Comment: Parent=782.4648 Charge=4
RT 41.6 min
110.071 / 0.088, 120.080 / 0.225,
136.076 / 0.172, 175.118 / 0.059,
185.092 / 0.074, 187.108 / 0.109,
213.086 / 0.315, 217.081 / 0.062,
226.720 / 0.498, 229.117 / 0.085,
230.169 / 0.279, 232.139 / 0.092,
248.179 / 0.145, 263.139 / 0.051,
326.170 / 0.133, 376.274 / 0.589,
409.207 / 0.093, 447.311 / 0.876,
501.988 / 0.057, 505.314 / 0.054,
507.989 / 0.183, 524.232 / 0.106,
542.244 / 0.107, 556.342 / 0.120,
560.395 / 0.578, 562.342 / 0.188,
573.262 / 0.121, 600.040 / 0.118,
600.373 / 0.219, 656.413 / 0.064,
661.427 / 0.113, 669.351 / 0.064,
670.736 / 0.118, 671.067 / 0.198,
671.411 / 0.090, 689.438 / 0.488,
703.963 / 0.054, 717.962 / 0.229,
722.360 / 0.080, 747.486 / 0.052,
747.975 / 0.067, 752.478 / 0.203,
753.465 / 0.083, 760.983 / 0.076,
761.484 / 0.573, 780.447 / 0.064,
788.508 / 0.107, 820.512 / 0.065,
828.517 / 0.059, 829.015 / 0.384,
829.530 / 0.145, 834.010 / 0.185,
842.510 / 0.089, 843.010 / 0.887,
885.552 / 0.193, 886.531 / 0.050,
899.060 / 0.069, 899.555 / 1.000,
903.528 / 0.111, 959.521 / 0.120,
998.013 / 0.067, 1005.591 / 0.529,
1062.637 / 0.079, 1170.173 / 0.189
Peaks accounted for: 899.555 [b9++]; 843.010 [b8++]; 447.311 [y2+]; 376.274 [y1+]; 560.395 [y3+]; 761.484 [b7++]; 1005.591 [b11++]; 689.438 [y4+]; 213.086 [int(PD)]; 230.169 [cleaved tag]; 717.962 [b6++]; 120.080 [imm. F]; 600.373 [b9+++ isotope]; 752.478 [b7-H2O++]; 671.067 [b11+++ isotope]; 1170.173 [b14++]; 562.342 [b8+++]; 834.010 [b8-H2O++]; 507.989 [b7+++]; 136.076 [imm. Y]; 326.170 [int(LPD)]; 670.736 [b11+++]; 600.040 [b9+++]; 661.427 [b5++]; 903.528 [y6+]; 542.244 [int(PDLTD)]; 788.508 [y5+]; 671.411 [b11+++ 2nd isotope]; 229.117 [int(DL)]; 185.092 [int(PD-CO)]; 780.447 [b14+++]; 217.081 [int(TD)]
Hits:
1. (tmt)-K(tmt)K(tmt)FETLSYLPDLTDVELAK(tmt) (almost certain)
Matched intensity: 73%

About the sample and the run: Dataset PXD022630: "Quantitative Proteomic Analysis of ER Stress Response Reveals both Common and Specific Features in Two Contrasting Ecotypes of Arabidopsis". This sample is of Arabidopsis thaliana origin. Digestion: trypsin. Acquired on Q Exactive with HCD.